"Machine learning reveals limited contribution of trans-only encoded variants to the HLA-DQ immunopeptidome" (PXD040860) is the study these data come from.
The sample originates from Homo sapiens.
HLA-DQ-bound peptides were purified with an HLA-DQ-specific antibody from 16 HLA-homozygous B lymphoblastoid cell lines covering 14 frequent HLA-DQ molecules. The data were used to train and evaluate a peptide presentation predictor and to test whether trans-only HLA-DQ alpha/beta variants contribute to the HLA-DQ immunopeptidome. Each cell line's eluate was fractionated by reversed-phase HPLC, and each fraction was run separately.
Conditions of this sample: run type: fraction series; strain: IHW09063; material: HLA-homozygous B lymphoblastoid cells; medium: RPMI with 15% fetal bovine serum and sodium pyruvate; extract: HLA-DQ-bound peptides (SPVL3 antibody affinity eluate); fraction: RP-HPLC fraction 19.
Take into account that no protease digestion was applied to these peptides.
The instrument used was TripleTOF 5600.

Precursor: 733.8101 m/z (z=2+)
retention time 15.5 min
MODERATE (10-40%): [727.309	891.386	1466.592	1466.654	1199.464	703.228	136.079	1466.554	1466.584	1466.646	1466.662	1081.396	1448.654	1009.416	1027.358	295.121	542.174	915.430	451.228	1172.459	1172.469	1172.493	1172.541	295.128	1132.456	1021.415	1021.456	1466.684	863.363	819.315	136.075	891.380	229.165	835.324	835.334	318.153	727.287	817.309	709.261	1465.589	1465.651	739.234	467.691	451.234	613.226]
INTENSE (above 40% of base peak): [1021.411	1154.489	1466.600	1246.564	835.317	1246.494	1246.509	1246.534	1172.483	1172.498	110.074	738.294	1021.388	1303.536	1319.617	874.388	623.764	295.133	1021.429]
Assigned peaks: 295.128 y2 +FE | 1021.411 y10 | 1246.509 y12 +PQ | 623.764 y12 2+ | 1303.536 y13 +G | 318.153 b3 +YGP | 1172.483 b12 | 1132.456 y11-NH3 | 1154.489 b12-H2O | 1466.600 p | 110.074 immonium H | 136.075 immonium Y
Ranked matches:
#1 YGPQGGCADHSVFE, 0.90
Modified residues: none | Cleavages seen: 5 of 13 | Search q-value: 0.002 | Protein match: Disintegrin and metalloproteinase domain-containing protein 10 (ADAM10, O14672) | Location: 167-180 | Organism: Homo sapiens | Observed mass: 1465.606 Da | Order taken from the database: G5-V12, F13-E14